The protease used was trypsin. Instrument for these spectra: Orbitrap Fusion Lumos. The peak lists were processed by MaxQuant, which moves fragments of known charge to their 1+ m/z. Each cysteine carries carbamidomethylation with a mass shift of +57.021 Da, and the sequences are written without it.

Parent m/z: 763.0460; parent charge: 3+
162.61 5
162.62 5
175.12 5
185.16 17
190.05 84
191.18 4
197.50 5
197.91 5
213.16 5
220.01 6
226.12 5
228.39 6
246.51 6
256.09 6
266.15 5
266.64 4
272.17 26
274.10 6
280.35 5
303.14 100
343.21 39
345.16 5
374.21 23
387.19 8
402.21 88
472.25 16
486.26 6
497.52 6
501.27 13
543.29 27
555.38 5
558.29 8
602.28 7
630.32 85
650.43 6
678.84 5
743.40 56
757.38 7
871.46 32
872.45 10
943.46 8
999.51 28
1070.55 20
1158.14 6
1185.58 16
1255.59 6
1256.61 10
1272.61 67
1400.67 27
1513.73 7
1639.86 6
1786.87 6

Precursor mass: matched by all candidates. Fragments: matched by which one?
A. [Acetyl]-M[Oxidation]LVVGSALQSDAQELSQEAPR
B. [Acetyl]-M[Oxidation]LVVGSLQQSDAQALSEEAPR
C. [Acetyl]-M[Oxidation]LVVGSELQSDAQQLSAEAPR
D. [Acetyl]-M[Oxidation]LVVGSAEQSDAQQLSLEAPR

C ([Acetyl]-M[Oxidation]LVVGSELQSDAQQLSAEAPR). Counting the matched b and y ions gives 11 for A, 12 for B, 20 for C and 11 for D.

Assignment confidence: 0.99
Fragment annotation:
  303.14 b2+
  402.21 b3+
  630.32 y6+
  190.05 b1+
  1272.61 y12+
  743.40 y7+
  343.21 y3+
  871.46 y8+
  999.51 y9+
  1400.67 y13+
  543.29 y5+
  272.17 y2+
  374.21 a3+
  1070.55 y10+
  185.16 internal LV-CO
  472.25 y4+
  1185.58 y11+
  501.27 b4+
  558.29 b5+
  387.19 internal GSEL
  943.46 y18++
  757.38 y14++
  256.09 internal GSE-H2O
  274.10 internal GSE
  1255.59 y12-NH3+
  213.16 internal LV
  175.12 y1+